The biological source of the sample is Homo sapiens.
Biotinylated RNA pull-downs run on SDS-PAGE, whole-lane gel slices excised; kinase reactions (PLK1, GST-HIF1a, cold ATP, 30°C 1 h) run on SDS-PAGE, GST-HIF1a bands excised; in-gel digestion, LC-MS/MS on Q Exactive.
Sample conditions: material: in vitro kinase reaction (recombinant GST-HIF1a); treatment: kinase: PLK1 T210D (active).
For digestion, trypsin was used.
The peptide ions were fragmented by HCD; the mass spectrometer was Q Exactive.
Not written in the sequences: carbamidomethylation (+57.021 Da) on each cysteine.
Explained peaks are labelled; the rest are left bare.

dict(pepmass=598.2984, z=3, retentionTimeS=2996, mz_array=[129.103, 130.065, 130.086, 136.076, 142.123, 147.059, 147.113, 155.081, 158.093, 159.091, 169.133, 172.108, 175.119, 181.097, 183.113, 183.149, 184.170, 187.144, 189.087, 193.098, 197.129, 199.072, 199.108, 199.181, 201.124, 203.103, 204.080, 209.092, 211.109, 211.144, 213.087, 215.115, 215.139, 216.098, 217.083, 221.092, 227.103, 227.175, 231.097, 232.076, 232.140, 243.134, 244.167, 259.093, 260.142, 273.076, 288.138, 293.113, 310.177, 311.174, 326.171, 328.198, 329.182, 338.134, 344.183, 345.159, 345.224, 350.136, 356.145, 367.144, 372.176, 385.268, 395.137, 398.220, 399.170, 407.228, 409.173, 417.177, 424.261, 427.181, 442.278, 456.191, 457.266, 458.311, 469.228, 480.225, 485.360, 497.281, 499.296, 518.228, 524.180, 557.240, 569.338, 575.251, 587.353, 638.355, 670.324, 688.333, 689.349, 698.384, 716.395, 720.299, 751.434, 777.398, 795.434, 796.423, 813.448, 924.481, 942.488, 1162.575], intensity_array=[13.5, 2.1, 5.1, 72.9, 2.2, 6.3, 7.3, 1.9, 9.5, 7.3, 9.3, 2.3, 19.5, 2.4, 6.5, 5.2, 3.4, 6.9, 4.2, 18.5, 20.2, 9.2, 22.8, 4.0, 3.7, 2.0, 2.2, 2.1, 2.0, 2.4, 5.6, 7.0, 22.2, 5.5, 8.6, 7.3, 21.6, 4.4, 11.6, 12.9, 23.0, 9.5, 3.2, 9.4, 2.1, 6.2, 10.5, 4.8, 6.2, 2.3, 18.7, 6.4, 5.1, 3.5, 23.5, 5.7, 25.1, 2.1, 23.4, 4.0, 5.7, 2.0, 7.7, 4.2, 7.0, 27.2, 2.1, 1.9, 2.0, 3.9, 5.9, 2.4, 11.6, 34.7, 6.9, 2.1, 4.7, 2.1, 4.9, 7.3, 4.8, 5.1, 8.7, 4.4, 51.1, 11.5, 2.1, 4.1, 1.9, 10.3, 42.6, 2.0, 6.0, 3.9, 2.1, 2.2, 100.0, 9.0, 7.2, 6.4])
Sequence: not identified